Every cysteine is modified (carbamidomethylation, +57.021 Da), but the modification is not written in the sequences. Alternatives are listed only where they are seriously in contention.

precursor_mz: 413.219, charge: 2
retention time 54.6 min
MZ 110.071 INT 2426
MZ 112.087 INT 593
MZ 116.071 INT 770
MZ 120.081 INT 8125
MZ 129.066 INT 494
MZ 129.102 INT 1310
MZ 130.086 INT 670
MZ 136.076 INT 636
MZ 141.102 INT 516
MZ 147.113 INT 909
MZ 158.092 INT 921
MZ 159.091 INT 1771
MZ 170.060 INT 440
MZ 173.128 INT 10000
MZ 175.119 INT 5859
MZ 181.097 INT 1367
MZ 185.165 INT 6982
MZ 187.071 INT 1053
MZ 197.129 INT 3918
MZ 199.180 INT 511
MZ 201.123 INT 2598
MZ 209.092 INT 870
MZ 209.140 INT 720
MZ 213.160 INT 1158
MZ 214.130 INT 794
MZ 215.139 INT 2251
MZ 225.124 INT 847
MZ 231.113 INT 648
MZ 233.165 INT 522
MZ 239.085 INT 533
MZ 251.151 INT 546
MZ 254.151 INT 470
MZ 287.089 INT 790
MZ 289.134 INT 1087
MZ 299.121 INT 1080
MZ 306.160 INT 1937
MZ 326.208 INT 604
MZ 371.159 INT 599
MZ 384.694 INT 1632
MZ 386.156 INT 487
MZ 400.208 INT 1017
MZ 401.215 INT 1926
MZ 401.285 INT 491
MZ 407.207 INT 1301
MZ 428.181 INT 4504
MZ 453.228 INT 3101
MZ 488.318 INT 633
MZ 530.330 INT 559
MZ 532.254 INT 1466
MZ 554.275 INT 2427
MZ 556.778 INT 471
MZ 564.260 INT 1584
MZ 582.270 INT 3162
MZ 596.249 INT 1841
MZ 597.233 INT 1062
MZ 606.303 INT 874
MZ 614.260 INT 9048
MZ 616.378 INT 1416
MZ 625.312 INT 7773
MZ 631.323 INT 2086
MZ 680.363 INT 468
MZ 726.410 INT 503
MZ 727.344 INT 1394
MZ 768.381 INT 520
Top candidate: SLAFTMR
Certainty: 0.99
Mods: none
Formula: C36H60N10O10S
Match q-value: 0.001
Source protein: Phenylalanine--tRNA ligase beta subunit (pheT, A0A857DFT3)
Position in protein: 763-769
Fragment matches: {"a2": 173.128, "F immonium": 120.081, "y5": 625.312, "y1": 175.119, "b2": 201.123, "y4": 554.275, "y2": 306.160, "b4-H2O": 401.215, "y3": 407.207, "y2-NH3": 289.134, "y1-NH3": 158.092, "R-NH3 immonium": 112.087, "b3-H2O": 254.151}

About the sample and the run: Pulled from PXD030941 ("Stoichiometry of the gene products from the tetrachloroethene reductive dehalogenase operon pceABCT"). The biological source of the sample is Dehalobacter restrictus. Protease used: trypsin. Mass spectrometer Orbitrap Exploris 480, fragmentation HCD.